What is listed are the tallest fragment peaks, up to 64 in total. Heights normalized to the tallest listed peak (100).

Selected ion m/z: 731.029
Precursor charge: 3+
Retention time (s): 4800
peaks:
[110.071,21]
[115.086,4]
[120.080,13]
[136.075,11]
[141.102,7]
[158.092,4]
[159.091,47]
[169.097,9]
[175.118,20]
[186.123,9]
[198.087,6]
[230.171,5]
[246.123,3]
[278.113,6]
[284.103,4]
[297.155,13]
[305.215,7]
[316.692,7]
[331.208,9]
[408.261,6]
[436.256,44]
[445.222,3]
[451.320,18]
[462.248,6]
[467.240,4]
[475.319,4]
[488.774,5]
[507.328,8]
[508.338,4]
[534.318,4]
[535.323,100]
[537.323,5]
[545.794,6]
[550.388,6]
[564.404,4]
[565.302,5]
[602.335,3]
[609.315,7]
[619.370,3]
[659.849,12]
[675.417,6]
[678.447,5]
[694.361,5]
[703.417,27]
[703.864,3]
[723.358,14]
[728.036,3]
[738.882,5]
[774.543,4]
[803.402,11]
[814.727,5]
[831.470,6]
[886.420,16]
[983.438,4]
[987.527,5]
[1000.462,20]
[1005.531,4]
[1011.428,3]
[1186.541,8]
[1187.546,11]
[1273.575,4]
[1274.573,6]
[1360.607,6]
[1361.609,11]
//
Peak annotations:
y1 175.118
y3 331.208
y4 462.248
y5 609.315
y6 723.358
y7 886.420
y8 1000.462
y9 1186.541
y10 1273.575
y11 1360.607
b1 436.256
b2 535.323
b4 703.417
b5 831.470
b7 1005.531
y1-NH3 158.092
y4-NH3 445.222
y8-NH3 983.438
b7-H2O 987.527
a1 408.261
a2 507.328
a4 675.417
internal-PA-CO 141.102
internal-PA 169.097
internal-NY 278.113
internal-PAQ 297.155
F immonium 120.080
Y immonium 136.075
W immonium 159.091
cleaved tag 305.215
y9 isotope 1187.546
Likeliest peptide: [TMTpro]-MVPAQSSWNYNFMGVR
Probability correct: 99%
Competing matches: none
Mods: a TMTpro tag on the N-terminus | Elemental formula: C92[13C]7H148N24[15N]2O26S2 | Theoretical neutral mass: 2190.0675 Da | Matched intensity: 69% | Bond coverage: 13 of 15 | Organism: Homo sapiens | Specificity: one end was not made by the enzyme

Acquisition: Taxon: Homo sapiens. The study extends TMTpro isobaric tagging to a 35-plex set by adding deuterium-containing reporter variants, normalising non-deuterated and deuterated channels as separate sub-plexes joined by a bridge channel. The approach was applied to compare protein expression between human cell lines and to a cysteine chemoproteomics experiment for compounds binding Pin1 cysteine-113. Proteins were digested with trypsin. Note that fragmentation was by HCD.